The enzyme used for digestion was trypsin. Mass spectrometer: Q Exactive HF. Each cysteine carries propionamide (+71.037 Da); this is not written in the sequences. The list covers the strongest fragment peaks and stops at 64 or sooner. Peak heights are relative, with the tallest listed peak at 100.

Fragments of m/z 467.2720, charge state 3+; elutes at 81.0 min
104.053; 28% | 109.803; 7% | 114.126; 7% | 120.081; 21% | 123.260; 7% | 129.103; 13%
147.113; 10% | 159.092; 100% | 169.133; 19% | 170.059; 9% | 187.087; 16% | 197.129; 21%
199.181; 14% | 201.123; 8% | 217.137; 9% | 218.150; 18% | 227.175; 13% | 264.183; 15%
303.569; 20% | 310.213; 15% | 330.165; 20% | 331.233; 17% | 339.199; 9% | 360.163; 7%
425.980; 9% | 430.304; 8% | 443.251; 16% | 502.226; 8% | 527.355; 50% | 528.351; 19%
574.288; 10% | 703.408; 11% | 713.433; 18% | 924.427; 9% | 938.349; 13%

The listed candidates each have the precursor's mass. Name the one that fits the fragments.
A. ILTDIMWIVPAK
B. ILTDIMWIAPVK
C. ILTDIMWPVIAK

Candidate C, ILTDIMWPVIAK. b and y ions matched: 7 for A, 6 for B and 9 for C.

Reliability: 99%
Annotated peaks: immonium M = 104.053, y1-H2O = 129.103, y1 = 147.113, immonium W = 159.092, int(PV-CO) = 169.133, int(PV) = 197.129, a2 = 199.181, y2-NH3 = 201.123, y2 = 218.150, b2 = 227.175, y5++ = 264.183, b3-H2O = 310.213, int(LTD) = 330.165, y3 = 331.233, y4 = 430.304, b4 = 443.251, y5 = 527.355, y6 = 713.433